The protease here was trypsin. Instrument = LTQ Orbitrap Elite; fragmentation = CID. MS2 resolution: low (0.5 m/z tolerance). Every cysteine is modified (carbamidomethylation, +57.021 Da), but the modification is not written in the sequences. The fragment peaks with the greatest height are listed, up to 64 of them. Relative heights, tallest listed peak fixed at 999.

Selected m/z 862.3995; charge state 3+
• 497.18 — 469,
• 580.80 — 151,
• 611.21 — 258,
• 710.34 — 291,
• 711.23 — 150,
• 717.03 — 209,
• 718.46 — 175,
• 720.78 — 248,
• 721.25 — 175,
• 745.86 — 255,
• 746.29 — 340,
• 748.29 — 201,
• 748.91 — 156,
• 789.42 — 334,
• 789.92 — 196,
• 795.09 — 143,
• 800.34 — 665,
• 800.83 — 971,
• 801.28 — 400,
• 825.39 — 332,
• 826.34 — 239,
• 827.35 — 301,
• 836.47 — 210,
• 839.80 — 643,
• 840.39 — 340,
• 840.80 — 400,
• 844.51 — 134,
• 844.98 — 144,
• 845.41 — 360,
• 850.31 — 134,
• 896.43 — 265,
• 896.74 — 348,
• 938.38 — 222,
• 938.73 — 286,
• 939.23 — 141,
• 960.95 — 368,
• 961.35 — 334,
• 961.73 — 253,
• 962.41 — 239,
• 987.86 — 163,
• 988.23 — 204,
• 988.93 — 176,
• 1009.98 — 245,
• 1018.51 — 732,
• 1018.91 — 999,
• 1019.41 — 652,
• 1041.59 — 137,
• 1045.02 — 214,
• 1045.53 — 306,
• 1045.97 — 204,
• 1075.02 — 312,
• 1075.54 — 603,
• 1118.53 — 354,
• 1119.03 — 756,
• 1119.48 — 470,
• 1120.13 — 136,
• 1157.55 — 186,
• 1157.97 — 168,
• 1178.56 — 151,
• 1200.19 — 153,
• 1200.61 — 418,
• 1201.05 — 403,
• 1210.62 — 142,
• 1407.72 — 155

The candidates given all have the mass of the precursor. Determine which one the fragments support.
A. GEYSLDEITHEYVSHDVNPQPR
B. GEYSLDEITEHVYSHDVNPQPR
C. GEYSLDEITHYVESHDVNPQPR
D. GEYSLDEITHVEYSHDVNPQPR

C
Count of matched b and y ions: 18 for A, 17 for B, 20 for C and 18 for D.

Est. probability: 0.99
Fragment matches: 497.18 [y4] | 611.21 [y5] | 710.34 [y6] | 711.23 [y6 isotope] | 720.78 [y12²⁺] | 746.29 [y19³⁺] | 789.42 [y13²⁺] | 825.39 [y7] | 839.80 [y14²⁺] | 896.74 [y15²⁺] | 938.73 [b16²⁺] | 960.95 [y16²⁺] | 988.23 [b17²⁺] | 1018.91 [y17²⁺] | 1045.02 [b18²⁺] | 1075.02 [y18²⁺] | 1119.03 [y19²⁺] | 1157.55 [b20²⁺] | 1178.56 [y10] | 1200.19 [y20²⁺] | 1407.72 [b12]